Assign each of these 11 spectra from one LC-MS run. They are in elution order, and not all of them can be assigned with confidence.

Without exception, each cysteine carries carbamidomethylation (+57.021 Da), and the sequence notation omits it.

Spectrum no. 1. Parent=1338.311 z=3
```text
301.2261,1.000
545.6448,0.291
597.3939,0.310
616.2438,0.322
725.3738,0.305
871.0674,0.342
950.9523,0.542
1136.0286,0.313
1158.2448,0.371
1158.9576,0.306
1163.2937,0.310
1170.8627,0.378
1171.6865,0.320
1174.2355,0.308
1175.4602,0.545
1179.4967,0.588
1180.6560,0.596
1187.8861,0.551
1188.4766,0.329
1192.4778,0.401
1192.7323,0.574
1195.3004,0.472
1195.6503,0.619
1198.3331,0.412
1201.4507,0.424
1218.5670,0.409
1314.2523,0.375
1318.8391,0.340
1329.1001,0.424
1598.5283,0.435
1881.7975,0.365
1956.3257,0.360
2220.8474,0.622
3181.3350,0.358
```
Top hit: no reliable match

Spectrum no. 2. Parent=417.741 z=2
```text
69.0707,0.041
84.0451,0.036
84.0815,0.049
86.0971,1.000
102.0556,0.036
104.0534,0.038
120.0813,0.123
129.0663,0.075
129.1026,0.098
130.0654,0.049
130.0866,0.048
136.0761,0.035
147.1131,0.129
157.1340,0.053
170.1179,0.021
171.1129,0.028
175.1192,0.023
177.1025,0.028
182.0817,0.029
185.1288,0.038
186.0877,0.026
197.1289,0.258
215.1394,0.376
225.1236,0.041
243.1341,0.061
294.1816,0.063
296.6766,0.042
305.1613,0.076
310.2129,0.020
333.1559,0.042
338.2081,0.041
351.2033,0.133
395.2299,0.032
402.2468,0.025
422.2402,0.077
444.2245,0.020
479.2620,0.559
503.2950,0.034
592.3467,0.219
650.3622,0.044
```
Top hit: EIIGAGFK (secure)
Bonds covered: 6 of 7
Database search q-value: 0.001
Species: Segatella baroniae
Fragment assignments:
```text
69.0707,0.041 unassigned
84.0451,0.036 Imm-E-H2O
84.0815,0.049 Imm-K-NH3
86.0971,1.000 Imm-L/I
102.0556,0.036 a1
104.0534,0.038 unassigned
120.0813,0.123 Imm-F
129.0663,0.075 internal-GA
129.1026,0.098 y1-H2O
130.0654,0.049 unassigned
130.0866,0.048 y1-NH3
136.0761,0.035 unassigned
147.1131,0.129 y1
157.1340,0.053 unassigned
170.1179,0.021 unassigned
171.1129,0.028 internal-IG
175.1192,0.023 unassigned
177.1025,0.028 unassigned
182.0817,0.029 unassigned
185.1288,0.038 unassigned
186.0877,0.026 internal-GAG
197.1289,0.258 unassigned
215.1394,0.376 a2
225.1236,0.041 b2-H2O
243.1341,0.061 b2
294.1816,0.063 y2
296.6766,0.042 y6²⁺
305.1613,0.076 unassigned
310.2129,0.020 unassigned
333.1559,0.042 internal-GAGF
338.2081,0.041 b3-H2O
351.2033,0.133 y3
395.2299,0.032 b4-H2O
402.2468,0.025 unassigned
422.2402,0.077 y4
444.2245,0.020 unassigned
479.2620,0.559 y5
503.2950,0.034 unassigned
592.3467,0.219 y6
650.3622,0.044 unassigned
```

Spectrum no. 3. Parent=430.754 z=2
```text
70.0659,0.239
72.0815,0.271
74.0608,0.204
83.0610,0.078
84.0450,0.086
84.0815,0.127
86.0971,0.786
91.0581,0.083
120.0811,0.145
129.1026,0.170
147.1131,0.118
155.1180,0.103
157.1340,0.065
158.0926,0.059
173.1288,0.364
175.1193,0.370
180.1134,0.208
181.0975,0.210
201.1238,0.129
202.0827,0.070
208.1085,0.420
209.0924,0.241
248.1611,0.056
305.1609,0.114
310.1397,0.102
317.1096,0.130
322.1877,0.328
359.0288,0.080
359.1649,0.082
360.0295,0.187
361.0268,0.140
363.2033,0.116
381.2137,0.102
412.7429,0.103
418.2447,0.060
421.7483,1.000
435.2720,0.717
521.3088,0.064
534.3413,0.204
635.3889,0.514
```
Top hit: AKPELFR (uncertain)
Fragment assignments:
```text
70.0659,0.239 Imm-P
72.0815,0.271 unassigned
74.0608,0.204 unassigned
83.0610,0.078 unassigned
84.0450,0.086 Imm-E-H2O
84.0815,0.127 Imm-K-NH3
86.0971,0.786 Imm-L/I
91.0581,0.083 unassigned
120.0811,0.145 Imm-F
129.1026,0.170 unassigned
147.1131,0.118 unassigned
155.1180,0.103 unassigned
157.1340,0.065 unassigned
158.0926,0.059 y1-NH3
173.1288,0.364 unassigned
175.1193,0.370 y1
180.1134,0.208 unassigned
181.0975,0.210 unassigned
201.1238,0.129 unassigned
202.0827,0.070 unassigned
208.1085,0.420 unassigned
209.0924,0.241 unassigned
248.1611,0.056 unassigned
305.1609,0.114 y2-NH3
310.1397,0.102 unassigned
317.1096,0.130 unassigned
322.1877,0.328 y2
359.0288,0.080 unassigned
359.1649,0.082 unassigned
360.0295,0.187 unassigned
361.0268,0.140 unassigned
363.2033,0.116 unassigned
381.2137,0.102 unassigned
412.7429,0.103 unassigned
418.2447,0.060 y3-NH3
421.7483,1.000 precursor-H2O²⁺
435.2720,0.717 y3
521.3088,0.064 b5-H2O
534.3413,0.204 unassigned
635.3889,0.514 unassigned
```

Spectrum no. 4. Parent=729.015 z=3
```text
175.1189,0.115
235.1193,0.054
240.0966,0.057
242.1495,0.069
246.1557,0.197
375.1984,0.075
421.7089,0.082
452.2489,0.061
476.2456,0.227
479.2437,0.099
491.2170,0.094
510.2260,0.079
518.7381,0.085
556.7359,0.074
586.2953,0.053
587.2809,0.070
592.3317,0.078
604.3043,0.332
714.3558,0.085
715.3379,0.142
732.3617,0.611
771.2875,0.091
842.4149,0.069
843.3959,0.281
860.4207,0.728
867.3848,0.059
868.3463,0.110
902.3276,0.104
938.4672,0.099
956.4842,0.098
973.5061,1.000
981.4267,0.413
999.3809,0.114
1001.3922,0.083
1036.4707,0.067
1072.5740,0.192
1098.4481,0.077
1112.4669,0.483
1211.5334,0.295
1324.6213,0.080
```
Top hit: no confident match

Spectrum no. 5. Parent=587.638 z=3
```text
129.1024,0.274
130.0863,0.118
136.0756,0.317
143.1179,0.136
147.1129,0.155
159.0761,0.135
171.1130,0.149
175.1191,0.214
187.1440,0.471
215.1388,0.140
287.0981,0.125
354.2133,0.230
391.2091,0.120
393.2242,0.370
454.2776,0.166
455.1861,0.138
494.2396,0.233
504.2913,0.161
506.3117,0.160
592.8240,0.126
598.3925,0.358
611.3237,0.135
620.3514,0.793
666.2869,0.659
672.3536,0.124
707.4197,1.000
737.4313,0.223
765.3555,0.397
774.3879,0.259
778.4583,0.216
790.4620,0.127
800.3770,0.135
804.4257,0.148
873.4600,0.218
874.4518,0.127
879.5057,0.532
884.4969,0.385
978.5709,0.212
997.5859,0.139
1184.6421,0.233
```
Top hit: TLGENIGDNGGINIAFR (probable)
Bonds covered: 7 of 16
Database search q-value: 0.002
Species: Segatella baroniae
Fragment assignments:
```text
129.1024,0.274 unassigned
130.0863,0.118 unassigned
136.0756,0.317 unassigned
143.1179,0.136 unassigned
147.1129,0.155 unassigned
159.0761,0.135 unassigned
171.1130,0.149 unassigned
175.1191,0.214 y1
187.1440,0.471 a2
215.1388,0.140 b2
287.0981,0.125 internal-GDN
354.2133,0.230 unassigned
391.2091,0.120 unassigned
393.2242,0.370 y3
454.2776,0.166 unassigned
455.1861,0.138 unassigned
494.2396,0.233 unassigned
504.2913,0.161 unassigned
506.3117,0.160 y4
592.8240,0.126 unassigned
598.3925,0.358 unassigned
611.3237,0.135 unassigned
620.3514,0.793 y5
666.2869,0.659 unassigned
672.3536,0.124 unassigned
707.4197,1.000 unassigned
737.4313,0.223 unassigned
765.3555,0.397 unassigned
774.3879,0.259 unassigned
778.4583,0.216 unassigned
790.4620,0.127 y7
800.3770,0.135 b8
804.4257,0.148 unassigned
873.4600,0.218 unassigned
874.4518,0.127 unassigned
879.5057,0.532 unassigned
884.4969,0.385 unassigned
978.5709,0.212 unassigned
997.5859,0.139 unassigned
1184.6421,0.233 unassigned
```
Looks chimeric with: LGIATSELVTAPGVHLGK (3+, m/z 588.34): y1 147.1129, b2 171.1130, y4 454.2776, b7 672.3536, y7 707.4197, y8 778.4583, y9 879.5057, y10 978.5709

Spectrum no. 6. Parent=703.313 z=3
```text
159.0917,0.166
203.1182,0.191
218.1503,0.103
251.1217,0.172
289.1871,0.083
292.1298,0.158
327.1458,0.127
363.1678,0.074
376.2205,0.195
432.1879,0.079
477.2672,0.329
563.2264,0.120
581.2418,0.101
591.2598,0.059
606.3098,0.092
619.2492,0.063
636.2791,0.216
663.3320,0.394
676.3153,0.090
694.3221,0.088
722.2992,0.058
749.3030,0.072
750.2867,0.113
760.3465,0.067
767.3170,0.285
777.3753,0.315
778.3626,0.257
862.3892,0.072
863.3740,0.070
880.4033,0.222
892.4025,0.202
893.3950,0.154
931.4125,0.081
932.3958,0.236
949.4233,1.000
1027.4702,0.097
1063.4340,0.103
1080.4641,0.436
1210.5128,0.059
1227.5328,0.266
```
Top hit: none found
Part of the spectrum fits: WSAYQMLFMGDNGETSAAK (3+, m/z 702.98): y2 218.1503, y3 289.1871, y4 376.2205, y5 477.2672, y6 606.3098, b5 636.2791, y7 663.3320, b6 767.3170, y8 777.3753, b7 880.4033, y9 892.4025, y10 949.4233, b8 1027.4702, y11 1080.4641, y12 1227.5328

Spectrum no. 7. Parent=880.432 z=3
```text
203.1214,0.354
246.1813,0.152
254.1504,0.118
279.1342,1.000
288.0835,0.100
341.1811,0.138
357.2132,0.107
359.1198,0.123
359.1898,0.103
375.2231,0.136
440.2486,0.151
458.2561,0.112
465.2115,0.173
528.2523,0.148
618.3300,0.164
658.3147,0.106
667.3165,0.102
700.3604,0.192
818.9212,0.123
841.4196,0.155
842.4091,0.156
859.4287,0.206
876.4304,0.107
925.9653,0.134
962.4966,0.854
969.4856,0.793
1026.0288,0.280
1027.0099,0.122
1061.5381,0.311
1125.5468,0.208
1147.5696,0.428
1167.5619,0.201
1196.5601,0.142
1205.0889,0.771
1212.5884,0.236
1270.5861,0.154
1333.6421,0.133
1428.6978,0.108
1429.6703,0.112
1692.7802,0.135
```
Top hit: VMDGDAISVDQILDRYENMVEVK (secure)
Bonds covered: 12 of 22
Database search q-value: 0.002
Species: Segatella baroniae
Fragment assignments:
```text
203.1214,0.354 a2
246.1813,0.152 y2
254.1504,0.118 unassigned
279.1342,1.000 unassigned
288.0835,0.100 internal-DGD
341.1811,0.138 unassigned
357.2132,0.107 y3-H2O
359.1198,0.123 internal-DGDA
359.1898,0.103 unassigned
375.2231,0.136 y3
440.2486,0.151 unassigned
458.2561,0.112 unassigned
465.2115,0.173 unassigned
528.2523,0.148 unassigned
618.3300,0.164 unassigned
658.3147,0.106 unassigned
667.3165,0.102 unassigned
700.3604,0.192 unassigned
818.9212,0.123 y13²⁺
841.4196,0.155 unassigned
842.4091,0.156 unassigned
859.4287,0.206 unassigned
876.4304,0.107 y14²⁺
925.9653,0.134 y15²⁺
962.4966,0.854 unassigned
969.4856,0.793 y16²⁺
1026.0288,0.280 y17²⁺
1027.0099,0.122 unassigned
1061.5381,0.311 y18²⁺
1125.5468,0.208 unassigned
1147.5696,0.428 y20²⁺
1167.5619,0.201 y9
1196.5601,0.142 y21-NH3²⁺
1205.0889,0.771 y21²⁺
1212.5884,0.236 unassigned
1270.5861,0.154 y22²⁺
1333.6421,0.133 unassigned
1428.6978,0.108 unassigned
1429.6703,0.112 unassigned
1692.7802,0.135 unassigned
```

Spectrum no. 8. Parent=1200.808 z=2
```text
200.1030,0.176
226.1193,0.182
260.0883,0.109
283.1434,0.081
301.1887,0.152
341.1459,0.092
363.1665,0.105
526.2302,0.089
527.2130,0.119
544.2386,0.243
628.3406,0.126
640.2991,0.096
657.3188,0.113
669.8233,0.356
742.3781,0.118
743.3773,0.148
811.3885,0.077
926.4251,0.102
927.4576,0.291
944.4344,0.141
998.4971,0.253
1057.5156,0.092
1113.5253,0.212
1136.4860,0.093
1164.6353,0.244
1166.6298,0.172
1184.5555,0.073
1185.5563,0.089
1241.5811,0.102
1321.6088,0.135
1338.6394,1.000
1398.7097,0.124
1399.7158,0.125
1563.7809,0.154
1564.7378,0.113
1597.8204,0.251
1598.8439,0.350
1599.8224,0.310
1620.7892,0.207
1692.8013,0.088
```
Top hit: unassigned

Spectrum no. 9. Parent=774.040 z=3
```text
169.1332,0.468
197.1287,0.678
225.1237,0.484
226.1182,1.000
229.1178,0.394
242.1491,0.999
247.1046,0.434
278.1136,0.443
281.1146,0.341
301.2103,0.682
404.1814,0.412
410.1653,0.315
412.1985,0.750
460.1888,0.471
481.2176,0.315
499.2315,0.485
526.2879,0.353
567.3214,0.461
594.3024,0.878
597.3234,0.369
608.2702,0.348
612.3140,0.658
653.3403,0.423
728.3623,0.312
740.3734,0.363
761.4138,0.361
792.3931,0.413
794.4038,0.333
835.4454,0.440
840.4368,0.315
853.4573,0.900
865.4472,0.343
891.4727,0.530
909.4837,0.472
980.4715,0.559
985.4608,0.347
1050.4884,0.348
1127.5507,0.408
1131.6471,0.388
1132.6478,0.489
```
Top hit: not identified

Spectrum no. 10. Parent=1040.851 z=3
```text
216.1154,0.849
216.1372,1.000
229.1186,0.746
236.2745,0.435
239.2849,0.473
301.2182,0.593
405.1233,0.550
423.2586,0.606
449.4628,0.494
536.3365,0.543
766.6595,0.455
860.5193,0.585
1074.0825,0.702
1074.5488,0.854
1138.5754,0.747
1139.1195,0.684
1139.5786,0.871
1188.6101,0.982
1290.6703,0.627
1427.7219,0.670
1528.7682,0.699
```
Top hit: DLSSDDLVEGIAYTITHDSNNPNIIYLK (probable)
Bonds covered: 8 of 27
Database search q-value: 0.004
Species: Segatella baroniae
Fragment assignments:
```text
216.1154,0.849 unassigned
216.1372,1.000 unassigned
229.1186,0.746 b2
236.2745,0.435 unassigned
239.2849,0.473 unassigned
301.2182,0.593 unassigned
405.1233,0.550 internal-SSDD
423.2586,0.606 y3
449.4628,0.494 unassigned
536.3365,0.543 y4
766.6595,0.455 unassigned
860.5193,0.585 y7
1074.0825,0.702 unassigned
1074.5488,0.854 unassigned
1138.5754,0.747 y20²⁺
1139.1195,0.684 unassigned
1139.5786,0.871 unassigned
1188.6101,0.982 unassigned
1290.6703,0.627 y11
1427.7219,0.670 y12
1528.7682,0.699 y13
```

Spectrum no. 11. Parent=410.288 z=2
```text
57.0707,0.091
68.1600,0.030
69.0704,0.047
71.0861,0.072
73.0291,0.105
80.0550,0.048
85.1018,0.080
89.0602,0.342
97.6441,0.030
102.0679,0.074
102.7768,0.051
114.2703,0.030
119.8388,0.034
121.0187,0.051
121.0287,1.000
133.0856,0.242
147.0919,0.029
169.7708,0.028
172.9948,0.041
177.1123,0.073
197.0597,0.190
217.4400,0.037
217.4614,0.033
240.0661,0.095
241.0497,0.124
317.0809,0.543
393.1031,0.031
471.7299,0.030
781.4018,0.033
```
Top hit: unidentified

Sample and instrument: Source species: Segatella baroniae B14. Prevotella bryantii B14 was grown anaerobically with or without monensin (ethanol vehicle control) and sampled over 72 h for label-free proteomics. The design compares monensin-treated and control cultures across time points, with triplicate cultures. Recorded for this sample: strain: B14; material: cells; medium: M2-B. The sample was digested using trypsin. Fragmentation by HCD; spectra measured on Q Exactive HF.